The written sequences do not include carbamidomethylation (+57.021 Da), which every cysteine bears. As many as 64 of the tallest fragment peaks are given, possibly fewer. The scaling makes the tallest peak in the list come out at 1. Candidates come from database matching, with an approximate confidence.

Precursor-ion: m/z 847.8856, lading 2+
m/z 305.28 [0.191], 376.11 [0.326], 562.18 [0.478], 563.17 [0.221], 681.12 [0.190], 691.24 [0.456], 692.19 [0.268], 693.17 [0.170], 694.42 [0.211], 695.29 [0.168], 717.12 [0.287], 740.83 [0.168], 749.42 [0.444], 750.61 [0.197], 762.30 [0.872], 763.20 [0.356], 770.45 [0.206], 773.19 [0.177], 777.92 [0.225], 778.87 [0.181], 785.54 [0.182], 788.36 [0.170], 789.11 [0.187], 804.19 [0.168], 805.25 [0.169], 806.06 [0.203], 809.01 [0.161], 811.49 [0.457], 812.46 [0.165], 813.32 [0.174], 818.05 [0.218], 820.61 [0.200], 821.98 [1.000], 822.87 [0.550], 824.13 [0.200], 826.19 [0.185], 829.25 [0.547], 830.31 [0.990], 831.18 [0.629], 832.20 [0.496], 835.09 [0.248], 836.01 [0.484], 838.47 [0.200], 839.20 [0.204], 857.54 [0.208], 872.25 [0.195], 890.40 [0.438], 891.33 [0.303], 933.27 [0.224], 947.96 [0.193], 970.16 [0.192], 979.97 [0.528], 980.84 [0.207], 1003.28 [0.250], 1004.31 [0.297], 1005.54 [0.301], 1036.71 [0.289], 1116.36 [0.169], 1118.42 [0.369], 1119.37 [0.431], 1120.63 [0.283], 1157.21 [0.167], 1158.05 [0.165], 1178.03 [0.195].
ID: FADNEDLQAEWASAK
Conf.: firm, 99%
Modifications: none
Formula: C74H107N19O27
Calculated monoisotopic mass: 1693.7584 Da
Matched intensity: 27%
Backbone bonds with an ion: 7 of 14
Neutral mass: 1693.757 Da
Stretches of unproven order: F1-E5, A12-K15
Identified fragments: 376.11: y4; 562.18: y5; 563.17: y5 isotope; 691.24: y6; 692.19: b6; 762.30: y7; 763.20: y7 isotope; 805.25: b7; 890.40: y8; 891.33: y8 isotope; 933.27: b8; 1003.28: y9; 1004.31: b9; 1116.36: b10-NH3; 1118.42: y10

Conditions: The peptides come from proteins digested with trypsin. Fragmented by CID. Fragments were measured at unit resolution, so match them within 0.5 m/z.